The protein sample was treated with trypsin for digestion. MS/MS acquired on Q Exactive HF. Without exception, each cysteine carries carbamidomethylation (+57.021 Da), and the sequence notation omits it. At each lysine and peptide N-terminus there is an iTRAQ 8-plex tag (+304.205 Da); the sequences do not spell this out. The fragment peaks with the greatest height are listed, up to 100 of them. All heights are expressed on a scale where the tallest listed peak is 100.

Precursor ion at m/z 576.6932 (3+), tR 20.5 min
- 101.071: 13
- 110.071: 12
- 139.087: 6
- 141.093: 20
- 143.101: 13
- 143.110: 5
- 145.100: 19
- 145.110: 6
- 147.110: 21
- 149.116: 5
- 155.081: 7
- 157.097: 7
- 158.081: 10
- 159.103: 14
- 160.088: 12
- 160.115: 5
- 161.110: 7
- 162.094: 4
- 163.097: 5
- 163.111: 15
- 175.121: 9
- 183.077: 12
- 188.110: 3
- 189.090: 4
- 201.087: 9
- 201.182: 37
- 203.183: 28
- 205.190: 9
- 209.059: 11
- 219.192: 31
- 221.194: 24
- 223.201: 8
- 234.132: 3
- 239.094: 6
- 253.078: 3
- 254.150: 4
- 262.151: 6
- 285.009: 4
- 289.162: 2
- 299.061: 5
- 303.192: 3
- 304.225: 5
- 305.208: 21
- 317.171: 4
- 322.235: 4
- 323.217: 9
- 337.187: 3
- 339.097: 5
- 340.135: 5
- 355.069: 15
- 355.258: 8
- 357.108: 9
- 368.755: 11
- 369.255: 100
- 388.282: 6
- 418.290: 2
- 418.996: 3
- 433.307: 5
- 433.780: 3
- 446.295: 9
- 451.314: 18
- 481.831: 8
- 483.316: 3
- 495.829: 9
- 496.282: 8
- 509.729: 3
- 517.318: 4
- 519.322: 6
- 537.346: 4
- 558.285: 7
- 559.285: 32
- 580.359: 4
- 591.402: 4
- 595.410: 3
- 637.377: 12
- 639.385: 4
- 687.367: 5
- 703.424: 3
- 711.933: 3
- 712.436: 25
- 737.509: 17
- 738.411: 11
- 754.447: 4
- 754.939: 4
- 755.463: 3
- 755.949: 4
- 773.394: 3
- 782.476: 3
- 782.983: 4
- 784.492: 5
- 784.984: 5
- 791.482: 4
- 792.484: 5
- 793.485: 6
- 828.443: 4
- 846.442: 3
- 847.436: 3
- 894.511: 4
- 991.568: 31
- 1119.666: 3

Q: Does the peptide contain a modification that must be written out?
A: Nope.

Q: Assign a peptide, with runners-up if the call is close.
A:
#1 KPGVTGEK (high, 99%)

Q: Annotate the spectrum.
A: {"451.314": "y1", "580.359": "y2", "637.377": "y3", "894.511": "y6", "991.568": "y7", "496.282": "y7++", "737.509": "b1", "369.255": "b1++", "446.295": "b3++", "495.829": "b4++", "639.385": "b7++", "433.307": "y1-H2O", "537.346": "b5-H2O++", "254.150": "internal PGV"}

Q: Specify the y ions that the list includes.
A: y1, y2, y3, y6 and y7.